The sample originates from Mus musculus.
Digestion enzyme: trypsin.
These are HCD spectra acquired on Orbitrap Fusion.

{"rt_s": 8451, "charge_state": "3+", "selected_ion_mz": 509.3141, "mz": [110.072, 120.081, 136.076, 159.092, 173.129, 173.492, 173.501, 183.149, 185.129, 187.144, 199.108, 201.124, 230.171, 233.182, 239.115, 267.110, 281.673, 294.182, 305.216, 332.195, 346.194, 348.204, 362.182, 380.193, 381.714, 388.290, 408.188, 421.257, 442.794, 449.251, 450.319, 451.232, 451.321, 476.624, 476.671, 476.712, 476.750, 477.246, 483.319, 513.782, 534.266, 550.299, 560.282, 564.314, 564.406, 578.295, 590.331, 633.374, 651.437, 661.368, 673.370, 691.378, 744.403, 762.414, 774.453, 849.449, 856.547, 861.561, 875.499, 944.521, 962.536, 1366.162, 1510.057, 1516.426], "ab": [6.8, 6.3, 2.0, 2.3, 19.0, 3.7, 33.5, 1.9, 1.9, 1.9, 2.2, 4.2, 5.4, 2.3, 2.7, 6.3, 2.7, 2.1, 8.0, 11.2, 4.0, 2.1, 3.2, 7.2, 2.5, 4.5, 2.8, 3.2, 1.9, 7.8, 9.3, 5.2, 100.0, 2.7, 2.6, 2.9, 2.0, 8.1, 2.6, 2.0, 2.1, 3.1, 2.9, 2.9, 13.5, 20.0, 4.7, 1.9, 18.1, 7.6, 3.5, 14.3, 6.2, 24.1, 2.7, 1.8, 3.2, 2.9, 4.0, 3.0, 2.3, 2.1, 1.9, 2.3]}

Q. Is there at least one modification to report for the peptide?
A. Yes, it bears a TMTpro tag on K11.

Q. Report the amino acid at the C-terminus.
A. The residue is lysine (K).

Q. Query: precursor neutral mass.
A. It is 1524.920 Da, since (m/z − 1.00728) × 3 gives that value.

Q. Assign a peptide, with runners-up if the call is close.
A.
- TPLHEIALSIK[TMTpro] | 99%

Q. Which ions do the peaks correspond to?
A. Imm-H 110.072, internal LS-CO 173.129, internal IA 185.129, b2 199.108, internal LS 201.124, internal HE-CO 239.115, internal HE 267.110, b3-H2O 294.182, whole tag 305.216, b6^2 346.194, internal PLH 348.204, internal LHE-H2O 362.182, internal LHE 380.193, b7^2 381.714, a4 421.257, b4 449.251, internal HEIA 451.232, y1 451.321, internal PLHE 477.246, a5 550.299, b5-H2O 560.282, y2 564.406, b5 578.295, internal PLHEI 590.331, y3 651.437, internal PLHEIA 661.368, b6-H2O 673.370, b6 691.378, b7-H2O 744.403, b7 762.414, b8 875.499, b9-H2O 944.521, b9 962.536